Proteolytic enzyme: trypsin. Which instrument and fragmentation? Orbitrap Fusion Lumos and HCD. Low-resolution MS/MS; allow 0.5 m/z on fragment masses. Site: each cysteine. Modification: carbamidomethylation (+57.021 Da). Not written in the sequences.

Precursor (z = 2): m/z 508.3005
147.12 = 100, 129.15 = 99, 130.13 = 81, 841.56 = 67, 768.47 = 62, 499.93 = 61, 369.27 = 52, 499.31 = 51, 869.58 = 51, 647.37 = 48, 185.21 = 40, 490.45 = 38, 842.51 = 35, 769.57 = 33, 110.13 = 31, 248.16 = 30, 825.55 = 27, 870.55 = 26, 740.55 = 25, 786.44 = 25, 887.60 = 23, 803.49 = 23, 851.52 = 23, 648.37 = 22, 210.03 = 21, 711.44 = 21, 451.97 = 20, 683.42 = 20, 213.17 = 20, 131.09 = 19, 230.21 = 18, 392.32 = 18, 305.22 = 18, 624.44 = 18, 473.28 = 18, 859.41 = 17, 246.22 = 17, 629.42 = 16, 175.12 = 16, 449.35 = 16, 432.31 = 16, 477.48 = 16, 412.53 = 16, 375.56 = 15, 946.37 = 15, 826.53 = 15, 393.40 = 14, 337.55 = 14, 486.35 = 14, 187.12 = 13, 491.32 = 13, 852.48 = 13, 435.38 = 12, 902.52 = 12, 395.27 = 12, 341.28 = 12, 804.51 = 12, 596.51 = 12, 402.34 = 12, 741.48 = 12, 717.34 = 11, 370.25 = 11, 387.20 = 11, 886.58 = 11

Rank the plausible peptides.
LVRPGTSGTK
Confidence: 99%

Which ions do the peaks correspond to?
[(147.12, "y1"), (248.16, "y2"), (305.22, "y3"), (392.32, "y4"), (647.37, "y7"), (803.49, "y8"), (402.34, "y8(2+)"), (902.52, "y9"), (451.97, "y9(2+)"), (213.17, "b2"), (369.27, "b3"), (624.44, "b6"), (711.44, "b7"), (768.47, "b8"), (869.58, "b9"), (129.15, "y1-H2O"), (230.21, "y2-H2O"), (786.44, "y8-NH3"), (449.35, "b4-NH3"), (851.52, "b9-H2O"), (185.21, "a2"), (341.28, "a3"), (683.42, "a7"), (499.31, "prec-H2O(2+)"), (370.25, "b3 isotope"), (648.37, "y7 isotope"), (769.57, "b8 isotope"), (804.51, "y8 isotope"), (870.55, "b9 isotope")]

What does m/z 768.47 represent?
For m/z 768.47, the assignment is b8: the first 8 residues (LVRPGTSG), charge 1+.